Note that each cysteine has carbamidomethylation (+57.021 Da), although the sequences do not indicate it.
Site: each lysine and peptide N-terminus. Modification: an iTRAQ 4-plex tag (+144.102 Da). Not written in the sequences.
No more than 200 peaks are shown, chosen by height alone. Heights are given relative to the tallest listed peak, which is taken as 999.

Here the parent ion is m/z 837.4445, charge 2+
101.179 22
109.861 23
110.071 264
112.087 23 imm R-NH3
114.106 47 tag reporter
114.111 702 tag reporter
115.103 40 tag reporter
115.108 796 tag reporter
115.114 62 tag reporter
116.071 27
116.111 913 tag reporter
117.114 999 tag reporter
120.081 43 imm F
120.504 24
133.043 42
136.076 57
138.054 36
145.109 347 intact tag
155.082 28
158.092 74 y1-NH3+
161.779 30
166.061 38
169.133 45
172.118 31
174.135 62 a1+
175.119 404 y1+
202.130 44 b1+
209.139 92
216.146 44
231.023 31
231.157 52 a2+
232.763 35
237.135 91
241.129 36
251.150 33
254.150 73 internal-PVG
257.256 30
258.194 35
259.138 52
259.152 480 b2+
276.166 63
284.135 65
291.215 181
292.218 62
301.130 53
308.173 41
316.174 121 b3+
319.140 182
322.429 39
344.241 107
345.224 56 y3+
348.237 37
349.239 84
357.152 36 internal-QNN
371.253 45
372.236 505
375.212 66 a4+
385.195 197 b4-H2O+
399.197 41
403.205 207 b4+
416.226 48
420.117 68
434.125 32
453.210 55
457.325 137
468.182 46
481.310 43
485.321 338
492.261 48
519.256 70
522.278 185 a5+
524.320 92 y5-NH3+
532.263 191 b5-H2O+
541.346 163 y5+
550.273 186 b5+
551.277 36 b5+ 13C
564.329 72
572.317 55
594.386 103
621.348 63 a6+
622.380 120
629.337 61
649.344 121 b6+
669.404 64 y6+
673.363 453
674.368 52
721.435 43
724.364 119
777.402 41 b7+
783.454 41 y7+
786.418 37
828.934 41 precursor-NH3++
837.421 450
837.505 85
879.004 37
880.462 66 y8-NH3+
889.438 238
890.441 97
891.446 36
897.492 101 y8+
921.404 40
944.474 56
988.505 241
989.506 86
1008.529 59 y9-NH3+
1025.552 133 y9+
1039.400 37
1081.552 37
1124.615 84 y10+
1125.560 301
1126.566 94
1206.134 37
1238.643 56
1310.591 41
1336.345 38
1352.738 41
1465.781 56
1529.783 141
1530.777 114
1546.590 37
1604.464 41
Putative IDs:
1. GGGSFVQNNQPVGLR - 99%
Monoisotopic mass: 1672.8767 Da | Error: -1.3 ppm | Protein match: Kinesin-1 heavy chain (Kif5b, Q61768) | Position in protein: 942-956 | Residues the ladder does not order: P11-V12, G13-L14

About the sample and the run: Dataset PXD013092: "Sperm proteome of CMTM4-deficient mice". Sample source (organism): Mus musculus. Sample conditions: material: sperm; itraq mix: Cmtm4 knockout and wild type. The digest was prepared with trypsin. Which instrument? Q Exactive.